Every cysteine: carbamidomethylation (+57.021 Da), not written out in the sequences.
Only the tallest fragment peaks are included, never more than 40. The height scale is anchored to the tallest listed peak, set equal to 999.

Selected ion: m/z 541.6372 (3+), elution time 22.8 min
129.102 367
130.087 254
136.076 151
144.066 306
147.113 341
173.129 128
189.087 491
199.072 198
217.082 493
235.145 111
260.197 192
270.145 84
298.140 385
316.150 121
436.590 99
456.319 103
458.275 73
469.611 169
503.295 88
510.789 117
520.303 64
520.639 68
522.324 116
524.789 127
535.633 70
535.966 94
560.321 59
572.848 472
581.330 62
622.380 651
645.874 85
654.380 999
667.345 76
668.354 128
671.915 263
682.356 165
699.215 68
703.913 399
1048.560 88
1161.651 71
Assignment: DTVYTKGRVM[+15.9949]PVLK
Probability correct: 99%
Molecular formula: C72H123N19O21S
Theoretical neutral mass: 1621.8862 Da
Mass error: +2.2 ppm
Share of listed intensity explained: 82%
Protein: Beta-casein (CSN2, P05814)
Position in protein: 106-119
Protein's organism: Homo sapiens
Measured neutral mass: 1621.890 Da
Order taken from the database: G7-M10, P11-V12
Identified fragments: y1-H2O (129.102), y1-NH3 (130.087), Imm-Y (136.076), y1 (147.113), a2 (189.087), b2-H2O (199.072), b2 (217.082), y2 (260.197), b3-H2O (298.140), b3 (316.150), y11+++ (436.590), y4 (456.319), y8++ (458.275), y12+++ (469.611), y13+++ (503.295), p-CH4SO+++ (520.303), p-CH4SO+++ iso1 (520.639), y9++ (522.324), p-H2O+++ (535.633), p-NH3+++ (535.966), y10++ (572.848), y11-CH4SO++ (622.380), y11++ (654.380), y12-CH4SO++ (671.915), b12++ (682.356), y12++ (703.913)

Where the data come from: Derived from Homo sapiens. Sample details: material: breast milk. Peptides were produced with trypsin as the protease. Precursors were fragmented using HCD.